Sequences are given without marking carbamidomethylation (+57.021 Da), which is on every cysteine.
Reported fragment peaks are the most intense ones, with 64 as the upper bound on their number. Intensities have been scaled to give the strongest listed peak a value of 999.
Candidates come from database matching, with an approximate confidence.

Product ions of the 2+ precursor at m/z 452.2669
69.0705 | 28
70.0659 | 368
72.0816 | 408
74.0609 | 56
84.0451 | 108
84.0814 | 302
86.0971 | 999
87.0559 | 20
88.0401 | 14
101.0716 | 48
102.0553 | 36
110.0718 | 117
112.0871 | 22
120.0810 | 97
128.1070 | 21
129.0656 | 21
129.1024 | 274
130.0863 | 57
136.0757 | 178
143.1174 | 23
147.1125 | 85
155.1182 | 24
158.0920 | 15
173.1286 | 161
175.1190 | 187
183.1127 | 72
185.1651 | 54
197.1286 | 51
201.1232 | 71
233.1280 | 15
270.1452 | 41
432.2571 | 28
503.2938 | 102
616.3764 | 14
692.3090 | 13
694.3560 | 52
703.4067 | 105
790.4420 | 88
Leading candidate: ISSLAASVR (very high)
Modified residues: none
Chemical formula: C38H70N12O13
Theoretical neutral mass: 902.5185 Da
Explained intensity: 53%
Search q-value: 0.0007
Measured neutral mass: 902.519 Da
Fragment matches:
69.0705 | 28 unknown
70.0659 | 368 unknown
72.0816 | 408 imm V
74.0609 | 56 unknown
84.0451 | 108 unknown
84.0814 | 302 unknown
86.0971 | 999 imm L/I
87.0559 | 20 unknown
88.0401 | 14 unknown
101.0716 | 48 unknown
102.0553 | 36 unknown
110.0718 | 117 unknown
112.0871 | 22 imm R-NH3
120.0810 | 97 unknown
128.1070 | 21 unknown
129.0656 | 21 unknown
129.1024 | 274 unknown
130.0863 | 57 unknown
136.0757 | 178 unknown
143.1174 | 23 unknown
147.1125 | 85 unknown
155.1182 | 24 unknown
158.0920 | 15 y1-NH3
173.1286 | 161 a2
175.1190 | 187 y1
183.1127 | 72 b2-H2O
185.1651 | 54 unknown
197.1286 | 51 unknown
201.1232 | 71 b2
233.1280 | 15 unknown
270.1452 | 41 b3-H2O
432.2571 | 28 y4
503.2938 | 102 y5
616.3764 | 14 y6
692.3090 | 13 unknown
694.3560 | 52 unknown
703.4067 | 105 y7
790.4420 | 88 y8

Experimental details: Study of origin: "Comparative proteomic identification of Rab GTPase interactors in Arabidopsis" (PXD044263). Source species: Arabidopsis thaliana. Experimental condition: strain: Col-0; material: roots; treatment: naphthyl acetic acid; dose: 5 µM; time: 3 days after treatment (17 days growth); medium: 0.3x Murashige and Skoog, 1% sucrose, liquid; extract: anti-GFP co-immunoprecipitation of crosslinked microsomes. Proteolysis: trypsin. MS used: Q Exactive.